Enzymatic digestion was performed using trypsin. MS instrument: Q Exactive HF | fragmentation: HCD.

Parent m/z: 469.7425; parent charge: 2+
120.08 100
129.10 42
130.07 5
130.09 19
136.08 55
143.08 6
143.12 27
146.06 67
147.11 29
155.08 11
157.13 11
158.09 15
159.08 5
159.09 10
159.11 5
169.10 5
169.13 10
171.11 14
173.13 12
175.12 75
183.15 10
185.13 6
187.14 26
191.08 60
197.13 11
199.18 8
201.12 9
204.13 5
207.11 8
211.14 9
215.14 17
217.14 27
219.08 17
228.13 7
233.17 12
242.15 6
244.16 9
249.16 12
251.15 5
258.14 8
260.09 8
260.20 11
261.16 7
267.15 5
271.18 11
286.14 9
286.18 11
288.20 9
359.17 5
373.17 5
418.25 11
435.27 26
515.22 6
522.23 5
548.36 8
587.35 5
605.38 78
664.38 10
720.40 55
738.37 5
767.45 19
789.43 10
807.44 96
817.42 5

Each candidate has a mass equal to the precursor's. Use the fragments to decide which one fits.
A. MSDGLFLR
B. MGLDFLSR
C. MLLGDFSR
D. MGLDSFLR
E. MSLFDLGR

A
Matching the b and y ions to the spectrum gives 8 for A, 2 for B, 2 for C, 4 for D and 4 for E.

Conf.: 99%
Annotation: {"175.12": "y(1)+", "288.20": "y(2)+", "435.27": "y(3)+", "548.36": "y(4)+", "605.38": "y(5)+", "720.40": "y(6)+", "807.44": "y(7)+", "219.08": "b(2)+", "158.09": "y(1)-NH3+", "271.18": "y(2)-NH3+", "418.25": "y(3)-NH3+", "789.43": "y(7)-H2O+", "191.08": "a(2)+", "143.12": "internal GL-CO", "171.11": "internal GL", "233.17": "internal LF-CO", "260.09": "internal SDG", "261.16": "internal LF", "373.17": "internal SDGL", "120.08": "immonium F"}